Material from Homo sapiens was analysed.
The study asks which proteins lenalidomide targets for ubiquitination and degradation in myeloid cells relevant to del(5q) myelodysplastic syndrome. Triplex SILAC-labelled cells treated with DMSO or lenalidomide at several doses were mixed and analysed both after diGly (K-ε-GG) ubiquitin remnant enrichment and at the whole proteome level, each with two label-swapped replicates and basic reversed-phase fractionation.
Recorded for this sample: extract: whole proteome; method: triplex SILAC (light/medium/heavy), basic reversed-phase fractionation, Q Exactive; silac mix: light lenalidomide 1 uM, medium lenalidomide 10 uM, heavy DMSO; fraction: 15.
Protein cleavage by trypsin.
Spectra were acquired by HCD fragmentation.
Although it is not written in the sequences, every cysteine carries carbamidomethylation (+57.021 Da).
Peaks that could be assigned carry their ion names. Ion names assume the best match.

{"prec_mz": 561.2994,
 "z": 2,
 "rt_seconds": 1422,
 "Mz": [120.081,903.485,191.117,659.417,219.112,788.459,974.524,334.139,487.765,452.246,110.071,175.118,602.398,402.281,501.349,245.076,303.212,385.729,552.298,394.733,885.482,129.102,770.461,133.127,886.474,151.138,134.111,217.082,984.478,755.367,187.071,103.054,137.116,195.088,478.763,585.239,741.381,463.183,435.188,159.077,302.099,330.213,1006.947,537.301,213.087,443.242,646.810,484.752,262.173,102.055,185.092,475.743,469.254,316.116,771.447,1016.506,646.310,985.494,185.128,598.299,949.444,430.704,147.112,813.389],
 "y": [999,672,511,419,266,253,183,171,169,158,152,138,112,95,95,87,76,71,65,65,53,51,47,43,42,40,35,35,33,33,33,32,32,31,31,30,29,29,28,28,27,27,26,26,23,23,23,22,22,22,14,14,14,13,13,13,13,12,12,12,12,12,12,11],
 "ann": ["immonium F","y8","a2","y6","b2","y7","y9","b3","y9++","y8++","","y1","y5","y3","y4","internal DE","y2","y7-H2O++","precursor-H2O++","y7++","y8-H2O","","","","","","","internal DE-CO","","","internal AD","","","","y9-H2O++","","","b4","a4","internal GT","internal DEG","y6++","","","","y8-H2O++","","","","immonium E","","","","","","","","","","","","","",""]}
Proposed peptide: FADEGTVVKR
Confidence: 99%
Alternative assignments: none in contention
Theoretical neutral mass: 1120.5877 Da
Matched intensity: 84%
Source protein: Putative E3 ubiquitin-protein ligase UBR7 (UBR7, Q8N806)
Taxon: Homo sapiens
Order not fixed by the main ion series: none